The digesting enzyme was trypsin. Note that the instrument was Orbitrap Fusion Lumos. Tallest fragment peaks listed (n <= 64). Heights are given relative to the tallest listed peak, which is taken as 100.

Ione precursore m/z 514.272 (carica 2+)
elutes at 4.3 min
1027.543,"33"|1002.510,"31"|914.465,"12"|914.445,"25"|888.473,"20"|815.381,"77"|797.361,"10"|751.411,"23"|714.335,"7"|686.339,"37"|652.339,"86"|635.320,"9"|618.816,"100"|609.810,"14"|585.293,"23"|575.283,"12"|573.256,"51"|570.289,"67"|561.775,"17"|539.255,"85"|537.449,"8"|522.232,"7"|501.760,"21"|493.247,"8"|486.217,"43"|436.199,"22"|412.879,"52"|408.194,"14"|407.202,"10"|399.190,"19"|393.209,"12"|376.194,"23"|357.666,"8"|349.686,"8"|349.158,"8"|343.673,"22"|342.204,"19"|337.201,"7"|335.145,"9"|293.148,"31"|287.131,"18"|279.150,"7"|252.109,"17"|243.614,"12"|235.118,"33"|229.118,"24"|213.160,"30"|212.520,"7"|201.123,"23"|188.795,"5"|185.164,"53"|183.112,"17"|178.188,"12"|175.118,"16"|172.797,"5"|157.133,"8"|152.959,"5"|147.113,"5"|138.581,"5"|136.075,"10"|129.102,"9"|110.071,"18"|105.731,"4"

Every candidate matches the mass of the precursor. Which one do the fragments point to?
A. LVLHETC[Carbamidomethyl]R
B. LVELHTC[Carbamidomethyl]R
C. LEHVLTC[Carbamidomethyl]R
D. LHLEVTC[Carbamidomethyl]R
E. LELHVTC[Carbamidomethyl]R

The answer is LVELHTC[Carbamidomethyl]R, option B.

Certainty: almost certain
Assigned peaks: 175.12 = y1, 335.15 = y2, 436.20 = y3, 573.26 = y4, 287.13 = y4^2, 686.34 = y5, 343.67 = y5^2, 815.38 = y6, 408.19 = y6^2, 914.45 = y7, 213.16 = b2, 342.20 = b3, 399.19 = y6-H2O^2, 185.16 = a2, 110.07 = immonium H